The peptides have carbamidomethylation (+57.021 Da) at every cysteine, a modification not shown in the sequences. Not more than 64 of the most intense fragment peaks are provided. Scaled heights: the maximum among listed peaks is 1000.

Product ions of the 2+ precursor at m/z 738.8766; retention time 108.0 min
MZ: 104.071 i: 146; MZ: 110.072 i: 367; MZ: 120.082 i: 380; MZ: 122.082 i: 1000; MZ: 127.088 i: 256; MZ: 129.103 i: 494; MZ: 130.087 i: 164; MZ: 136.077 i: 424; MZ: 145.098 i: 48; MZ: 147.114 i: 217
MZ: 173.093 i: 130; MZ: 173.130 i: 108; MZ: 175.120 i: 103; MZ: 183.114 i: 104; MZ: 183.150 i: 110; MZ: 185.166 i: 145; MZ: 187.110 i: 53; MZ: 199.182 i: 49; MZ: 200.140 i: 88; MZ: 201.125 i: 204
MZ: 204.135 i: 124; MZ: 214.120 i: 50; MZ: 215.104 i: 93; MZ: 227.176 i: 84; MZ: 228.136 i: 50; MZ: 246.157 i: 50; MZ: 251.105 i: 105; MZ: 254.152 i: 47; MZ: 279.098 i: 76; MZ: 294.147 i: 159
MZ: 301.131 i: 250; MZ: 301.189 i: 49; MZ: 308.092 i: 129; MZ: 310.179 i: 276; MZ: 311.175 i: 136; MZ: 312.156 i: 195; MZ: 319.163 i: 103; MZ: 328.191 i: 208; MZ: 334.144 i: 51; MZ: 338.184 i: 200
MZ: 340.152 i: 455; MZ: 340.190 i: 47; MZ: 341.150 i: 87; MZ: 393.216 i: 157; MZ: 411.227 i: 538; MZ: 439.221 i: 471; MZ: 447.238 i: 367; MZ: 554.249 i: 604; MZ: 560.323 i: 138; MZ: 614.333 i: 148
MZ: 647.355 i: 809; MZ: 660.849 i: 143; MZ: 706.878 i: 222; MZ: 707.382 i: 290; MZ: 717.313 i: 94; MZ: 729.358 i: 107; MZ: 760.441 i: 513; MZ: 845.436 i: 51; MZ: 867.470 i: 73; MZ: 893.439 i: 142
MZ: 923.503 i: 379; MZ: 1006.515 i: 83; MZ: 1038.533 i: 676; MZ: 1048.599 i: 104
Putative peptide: [Gln->pyro-Glu]-QDLVDYISLHYK (very high)
Elemental formula: C69H101N15O21 | Monoisotopic mass: 1475.7296 Da | Precursor mass error: +6.1 ppm | Share of listed intensity explained: 63% | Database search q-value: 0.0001 | From protein: Mitochondrial-processing peptidase subunit beta (8024783, B7P573) | Position in protein: 210-221 | Protein's organism: Ixodes scapularis | Observed mass: 1475.739 Da | Order not shown by the fragments: Q1-L3
Matched peaks:
110.072,imm. H
129.103,y1-H2O
130.087,y1-NH3
136.077,imm. Y
147.114,y1
173.130,int. IS-CO
183.114,int. IS-H2O
187.110,int. VD-CO
201.125,int. IS
215.104,int. VD
251.105,int. DY-CO
279.098,int. DY
301.131,int. HY
310.179,y2
312.156,a3
328.191,int. DLV
338.184,int. SLH
340.152,b3
411.227,a4
439.221,b4
447.238,y3
554.249,b5
560.323,y4
647.355,y5
717.313,b6
760.441,y6
923.503,y7
1038.533,y8

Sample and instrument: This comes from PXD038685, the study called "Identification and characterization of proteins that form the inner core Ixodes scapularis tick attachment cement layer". The study's record names Ixodes scapularis and Oryctolagus cuniculus. Laser-captured cement from skin cryosections extracted in urea buffer, reduced (TCEP), alkylated (iodoacetamide), trypsin-digested in solution; nanoflow reversed-phase C18 LC-MS/MS on Easy NanoLC II with Q Exactive, searched against tick and rabbit proteins. Recorded for this sample: extract: urea protein extract, trypsin digest. The peptides result from digestion with trypsin. Which instrument? Q Exactive HF.